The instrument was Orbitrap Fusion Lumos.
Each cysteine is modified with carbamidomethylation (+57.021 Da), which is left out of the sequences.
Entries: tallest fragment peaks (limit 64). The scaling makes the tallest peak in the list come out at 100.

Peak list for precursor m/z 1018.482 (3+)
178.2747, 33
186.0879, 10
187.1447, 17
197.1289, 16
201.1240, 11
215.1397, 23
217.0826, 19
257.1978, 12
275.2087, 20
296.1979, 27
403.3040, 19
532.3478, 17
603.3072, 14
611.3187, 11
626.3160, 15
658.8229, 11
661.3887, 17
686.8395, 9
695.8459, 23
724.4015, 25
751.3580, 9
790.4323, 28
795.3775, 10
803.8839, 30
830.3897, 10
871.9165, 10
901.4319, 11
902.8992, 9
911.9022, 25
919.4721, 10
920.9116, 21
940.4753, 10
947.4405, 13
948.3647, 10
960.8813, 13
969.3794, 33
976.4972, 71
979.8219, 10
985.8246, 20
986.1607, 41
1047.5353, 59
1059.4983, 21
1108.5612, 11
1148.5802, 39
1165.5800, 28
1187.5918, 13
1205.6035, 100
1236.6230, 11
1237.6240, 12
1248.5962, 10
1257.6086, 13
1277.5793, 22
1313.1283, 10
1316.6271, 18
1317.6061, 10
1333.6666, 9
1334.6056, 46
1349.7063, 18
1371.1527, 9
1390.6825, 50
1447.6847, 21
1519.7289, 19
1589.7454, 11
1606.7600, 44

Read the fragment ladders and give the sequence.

A neutral mass of 3052.424 Da follows from the precursor at m/z 1018.482 with charge 3+.

Stepping through the y ions from the C-terminus, beginning from water plus a proton (19.018):
y2 275.2087: +256.1909 = tentatively K + K
y3 403.3040: +128.0953 = K
y4 532.3478: +129.0438 = E
y5 661.3887: +129.0409 = E
y6 790.4323: +129.0436 = E
y7 919.4721: +129.0398 = E
y8 976.4972: +57.0251 = G
y9 1047.5353: +71.0381 = A
y10 1148.5802: +101.0449 = T
y11 1205.6035: +57.0233 = G
y12 1333.6666: +128.0631 = Q
y13 1390.6825: +57.0159 = G
y14 1519.7289: +129.0464 = E
y15 1606.7600: +87.0311 = S
Difference between MH+ and the last y ion: 1446.67 = an unassigned stretch

b-ion ladder, read starting at the N-terminus, from a single proton (1.007):
b2 215.1397: +214.1324 = a gap that may be L/I + T (this step gives no order)
b? 1277.5793: +1062.4396 = an unassigned stretch
b? 1334.6056: +57.0263 = G
b? 1447.6847: +113.0791 = L/I

Partial sequence: [214.1324 Da][1062.4396 Da]GLSEGQGTAGEEEEK[256.1909 Da]. Read L as L or I.

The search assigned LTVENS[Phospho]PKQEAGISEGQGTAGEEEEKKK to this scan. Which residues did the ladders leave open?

LT accounts for the 214.1324 gap (calc. 214.132).
VENS[Phospho]PKQEA accounts for the 1062.4396 gap (calc. 1062.438).
KK accounts for the 256.1909 gap (calc. 256.190).
Its calculated mass is 3052.424 Da, and the precursor gives 3052.424.

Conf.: 98%
Peaks accounted for:
186.0879	internal-GQ
187.1447	a2
197.1289	b2-H2O
201.1240	internal-TV
215.1397	b2
217.0826	internal-SE
257.1978	y2-H2O
275.2087	y2
296.1979	b3-H2O
403.3040	y3
532.3478	y4
603.3072	y11 2+
611.3187	internal-PKQEAG
626.3160	b6-H3PO4
661.3887	y5
686.8395	y13-H2O 2+
695.8459	y13 2+
751.3580	y14-H2O 2+
790.4323	y6
795.3775	y15-NH3 2+
803.8839	y15 2+
919.4721	y7
976.4972	y8
985.8246	prec-H3PO4 3+
986.1607	prec-H3PO4 3+ M+1
1047.5353	y9
1059.4983	b9-H2O
1108.5612	b10-H3PO4
1148.5802	y10
1165.5800	y22 2+
1187.5918	y11-H2O
1205.6035	y11
1236.6230	b12-H3PO4
1237.6240	b12-H3PO4 M+1
1277.5793	b11
1333.6666	y12
1334.6056	b12
1349.7063	b13-H3PO4
1390.6825	y13
1447.6847	b13
1519.7289	y14
1589.7454	y15-NH3
1606.7600	y15